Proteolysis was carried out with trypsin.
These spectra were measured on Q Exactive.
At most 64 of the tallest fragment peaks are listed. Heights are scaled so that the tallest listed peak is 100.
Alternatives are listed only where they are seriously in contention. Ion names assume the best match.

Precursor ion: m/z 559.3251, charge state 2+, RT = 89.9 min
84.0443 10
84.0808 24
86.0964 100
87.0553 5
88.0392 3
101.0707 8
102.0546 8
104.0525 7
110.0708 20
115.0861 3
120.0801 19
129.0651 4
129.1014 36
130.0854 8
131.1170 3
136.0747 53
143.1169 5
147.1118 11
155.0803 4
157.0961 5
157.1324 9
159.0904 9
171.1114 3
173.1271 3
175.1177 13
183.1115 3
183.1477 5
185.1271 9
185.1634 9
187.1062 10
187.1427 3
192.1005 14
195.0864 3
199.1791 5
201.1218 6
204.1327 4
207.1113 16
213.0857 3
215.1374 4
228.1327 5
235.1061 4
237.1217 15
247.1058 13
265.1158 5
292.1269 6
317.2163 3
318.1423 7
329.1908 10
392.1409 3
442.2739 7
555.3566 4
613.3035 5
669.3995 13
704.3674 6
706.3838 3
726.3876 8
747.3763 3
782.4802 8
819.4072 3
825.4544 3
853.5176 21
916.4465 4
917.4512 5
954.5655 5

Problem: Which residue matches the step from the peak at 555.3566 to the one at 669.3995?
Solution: The distance between the peaks is 114.0429, which fits the residue mass of asparagine (N), 114.0429.

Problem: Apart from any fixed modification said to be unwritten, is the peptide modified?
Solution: Negative.

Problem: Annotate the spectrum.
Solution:
- y1 +R, 175.12
- y3 +GP, 329.19
- y4 +I, 442.27
- y5 +L, 555.36
- y6 +N, 669.40
- y7 +L, 782.48
- y8 +A, 853.52
- y9 +T, 954.57
- b2 +YT, 265.12
- b2-H2O, 247.11
- b3-H2O, 318.14
- a2, 237.12
- int. IG-CO, 143.12
- int. GP, 155.08
- int. AL-CO, 157.13
- int. IG, 171.11
- int. AL, 185.13
- int. LN, 228.13
- imm. L/I, 86.10
- imm. N, 87.06
- imm. Y, 136.07

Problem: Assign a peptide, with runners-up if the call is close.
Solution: YTALNLIGPR
Estimated confidence: probable, 90%

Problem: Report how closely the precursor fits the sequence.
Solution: +5.8 ppm, based on a calculated m/z of 559.3218.

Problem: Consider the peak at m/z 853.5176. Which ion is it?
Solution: The m/z 853.5176 peak is y8, meaning the last 8 residues (ALNLIGPR), charge 1+.